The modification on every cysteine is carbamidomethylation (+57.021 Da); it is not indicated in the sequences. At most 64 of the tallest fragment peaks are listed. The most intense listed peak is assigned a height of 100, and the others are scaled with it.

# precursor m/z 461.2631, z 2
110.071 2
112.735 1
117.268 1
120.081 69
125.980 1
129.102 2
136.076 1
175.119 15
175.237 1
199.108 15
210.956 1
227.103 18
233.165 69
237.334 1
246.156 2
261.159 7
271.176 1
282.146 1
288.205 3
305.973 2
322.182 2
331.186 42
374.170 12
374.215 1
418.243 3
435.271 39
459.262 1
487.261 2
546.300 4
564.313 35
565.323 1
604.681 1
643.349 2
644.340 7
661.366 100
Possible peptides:
1. FIPEFIR - 0.99
Mods: none | Mass error: -0.4 ppm | Intensity explained: 96% | Bonds covered: 5 of 6 | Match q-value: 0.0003 | Measured neutral mass: 920.512 Da | Order not fixed by the main ion series: F1-I2
Annotated peaks:
110.071 2 <none>
112.735 1 <none>
117.268 1 <none>
120.081 69 <imm F>
125.980 1 <none>
129.102 2 <none>
136.076 1 <none>
175.119 15 <y1>
175.237 1 <none>
199.108 15 <int PE-CO>
210.956 1 <none>
227.103 18 <int PE>
233.165 69 <a2>
237.334 1 <none>
246.156 2 <none>
261.159 7 <b2>
271.176 1 <y2-NH3>
282.146 1 <none>
288.205 3 <y2>
305.973 2 <none>
322.182 2 <y5-H2O++>
331.186 42 <y5++>
374.170 12 <int PEF>
374.215 1 <none>
418.243 3 <y3-NH3>
435.271 39 <y3>
459.262 1 <a4>
487.261 2 <b4>
546.300 4 <y4-H2O>
564.313 35 <y4>
565.323 1 <none>
604.681 1 <none>
643.349 2 <y5-H2O>
644.340 7 <y5-NH3>
661.366 100 <y5>

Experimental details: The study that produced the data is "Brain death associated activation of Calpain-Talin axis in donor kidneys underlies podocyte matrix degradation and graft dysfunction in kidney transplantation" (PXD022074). Sample species: Homo sapiens. Experimental condition: run type: fraction series; material: kidney cortex biopsy, pooled; fraction: gel slice 18. The digesting enzyme was trypsin. The spectra were recorded on Q Exactive HF.